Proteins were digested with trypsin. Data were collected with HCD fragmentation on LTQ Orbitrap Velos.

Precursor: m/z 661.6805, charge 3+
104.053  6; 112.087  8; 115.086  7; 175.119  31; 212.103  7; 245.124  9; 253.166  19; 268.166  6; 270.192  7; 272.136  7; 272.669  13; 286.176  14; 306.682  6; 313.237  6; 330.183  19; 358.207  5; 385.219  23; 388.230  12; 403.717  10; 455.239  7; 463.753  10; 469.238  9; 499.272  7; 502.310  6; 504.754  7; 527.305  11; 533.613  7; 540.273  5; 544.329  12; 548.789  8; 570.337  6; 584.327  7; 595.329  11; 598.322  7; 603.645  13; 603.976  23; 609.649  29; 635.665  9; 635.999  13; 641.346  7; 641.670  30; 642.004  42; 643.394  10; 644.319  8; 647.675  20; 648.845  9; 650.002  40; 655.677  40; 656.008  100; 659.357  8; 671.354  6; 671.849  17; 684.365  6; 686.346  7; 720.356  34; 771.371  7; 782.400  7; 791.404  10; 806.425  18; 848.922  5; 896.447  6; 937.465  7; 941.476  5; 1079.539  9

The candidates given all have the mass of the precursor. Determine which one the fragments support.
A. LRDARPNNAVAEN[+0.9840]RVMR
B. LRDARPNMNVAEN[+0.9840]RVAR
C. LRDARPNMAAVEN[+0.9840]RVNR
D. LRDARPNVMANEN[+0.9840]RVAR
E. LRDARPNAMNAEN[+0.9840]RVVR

C: LRDARPNMAAVEN[+0.9840]RVNR.

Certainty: 0.99
Matched peaks: y1 +R 175.119; y3 +VN 388.230; y4 +R 544.329; y4 2+ 272.669; y5 +N[+0.9840] 659.357; y5 2+ 330.183; y12 2+ 686.346; y14 3+ +AR 533.613; b2 +LR 270.192; b3 +D 385.219; b5 2+ +AR 306.682; b10 2+ 548.789; b11 2+ +V 598.322; b13 2+ +EN[+0.9840] 720.356; y2-NH3 272.136; y4-NH3 527.305; y6-NH3 771.371; y8-NH3 941.476; y14-NH3 2+ 791.404; b2-NH3 253.166; b5-NH3 595.329; b7-NH3 806.425; b7-NH3 2+ 403.717; b8-NH3 937.465; b8-NH3 2+ 469.238; b9-NH3 2+ 504.754; b10-NH3 1079.539; b10-NH3 2+ 540.273; b16-NH3 2+ 896.447; parent-H2O 3+ 655.677; parent-NH3 3+ 656.008; int(PN) 212.103; int(RDAR) 499.272; Imm-M 104.053; Imm-R-NH3 112.087